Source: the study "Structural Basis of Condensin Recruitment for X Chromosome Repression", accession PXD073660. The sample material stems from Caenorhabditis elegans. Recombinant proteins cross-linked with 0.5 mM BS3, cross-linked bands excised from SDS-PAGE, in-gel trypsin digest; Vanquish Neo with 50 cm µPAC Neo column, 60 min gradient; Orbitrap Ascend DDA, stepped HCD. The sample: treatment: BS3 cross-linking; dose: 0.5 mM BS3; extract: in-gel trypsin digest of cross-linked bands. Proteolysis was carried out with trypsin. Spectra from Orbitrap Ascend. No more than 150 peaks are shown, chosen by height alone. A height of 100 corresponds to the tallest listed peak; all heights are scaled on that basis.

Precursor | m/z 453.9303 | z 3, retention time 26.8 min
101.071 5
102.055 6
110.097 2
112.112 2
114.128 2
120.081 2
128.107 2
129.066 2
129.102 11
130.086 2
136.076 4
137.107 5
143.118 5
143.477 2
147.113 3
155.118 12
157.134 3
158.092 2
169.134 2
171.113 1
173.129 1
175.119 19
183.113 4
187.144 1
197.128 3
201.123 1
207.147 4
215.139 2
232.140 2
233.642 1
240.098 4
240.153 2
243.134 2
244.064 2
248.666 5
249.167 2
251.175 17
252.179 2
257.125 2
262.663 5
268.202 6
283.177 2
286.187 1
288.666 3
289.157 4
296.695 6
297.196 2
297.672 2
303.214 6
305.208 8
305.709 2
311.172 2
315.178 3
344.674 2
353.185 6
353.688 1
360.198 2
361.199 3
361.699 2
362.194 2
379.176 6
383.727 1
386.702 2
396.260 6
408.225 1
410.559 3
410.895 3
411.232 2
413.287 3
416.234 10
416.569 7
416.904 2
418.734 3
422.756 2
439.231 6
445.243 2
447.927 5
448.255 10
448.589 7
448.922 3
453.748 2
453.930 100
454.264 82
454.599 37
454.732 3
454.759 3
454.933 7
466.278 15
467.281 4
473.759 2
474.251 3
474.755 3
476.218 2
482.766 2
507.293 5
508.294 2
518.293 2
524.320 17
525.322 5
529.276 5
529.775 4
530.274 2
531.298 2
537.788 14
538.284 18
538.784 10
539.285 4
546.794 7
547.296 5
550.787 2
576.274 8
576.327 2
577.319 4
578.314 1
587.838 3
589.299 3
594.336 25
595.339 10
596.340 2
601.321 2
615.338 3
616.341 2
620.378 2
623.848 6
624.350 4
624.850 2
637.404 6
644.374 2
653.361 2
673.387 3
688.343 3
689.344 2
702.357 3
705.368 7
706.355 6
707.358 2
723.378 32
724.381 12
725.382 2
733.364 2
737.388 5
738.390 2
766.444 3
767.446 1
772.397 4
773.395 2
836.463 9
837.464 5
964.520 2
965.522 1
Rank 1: [Delta:H(2)C(2)]-IKQQIEQYKR - 90%
PTMs: an acetaldehyde adduct on the N-terminus
Calculated monoisotopic mass: 1358.7670 Da
Explained intensity: 69%
Cleavages seen: 8 of 9
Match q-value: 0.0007
Protein: Chromosome condensation protein dpy-27 (dpy-27, P48996)
Protein's organism: Caenorhabditis elegans
Observed mass: 1358.769 Da
Fragment assignments:
* 453.930 = prec 3+
* 454.264 = prec 3+ isotope
* 454.599 = prec 3+ 2nd isotope
* 723.378 = y5
* 594.336 = y4
* 175.119 = y1
* 538.284 = y8-NH3 2+
* 524.320 = b4
* 251.175 = b2-NH3
* 466.278 = y3
* 537.788 = y8-H2O 2+
* 724.381 = y5 isotope
* 448.255 = prec-NH3 3+
* 538.784 = y8-NH3 2+ isotope
* 595.339 = y4 isotope
* 836.463 = y6
* 546.794 = y8 2+
* 705.368 = y5-H2O
* 448.589 = prec-NH3 3+ isotope
* 454.933 = prec 3+ 3rd isotope
* 637.404 = b5
* 303.214 = y2
* 102.055 = immonium E
* 706.355 = y5-NH3
* 268.202 = b2
* 353.185 = y5-H2O 2+
* 396.260 = b3
* 101.071 = immonium Q
* 262.663 = b4 2+
* 507.293 = b4-NH3
* 837.464 = y6 isotope
* 525.322 = b4 isotope
* 547.296 = y8 2+ isotope
* 447.927 = prec-H2O 3+
* 136.076 = immonium Y
* 539.285 = y8-NH3 2+ 2nd isotope
* 467.281 = y3 isotope
* 289.157 = y4-NH3 2+
* 448.922 = prec-NH3 3+ 2nd isotope
* 766.444 = b6
* 418.734 = y6 2+
* 474.251 = y7-NH3 2+
* 474.755 = y7-NH3 2+ isotope
* 725.382 = y5 2nd isotope
* 297.672 = y4 2+
* 473.759 = y7-H2O 2+
* 252.179 = b2-NH3 isotope
* 362.194 = y5 2+
* 215.139 = internal-IE-CO
* 112.112 = a1
* 707.358 = y5-NH3 isotope
* 576.327 = y4-H2O
* 158.092 = y1-NH3
* 964.520 = y7
* 620.378 = b5-NH3
* 243.134 = internal-IE
* 482.766 = y7 2+
* 596.340 = y4 2nd isotope
* 508.294 = b4-NH3 isotope
* 257.125 = internal-QQ
* 383.727 = b6 2+
* 233.642 = y3 2+
* 965.522 = y7 isotope
* 353.688 = y5-H2O 2+ isotope
* 767.446 = b6 isotope
* 286.187 = y2-NH3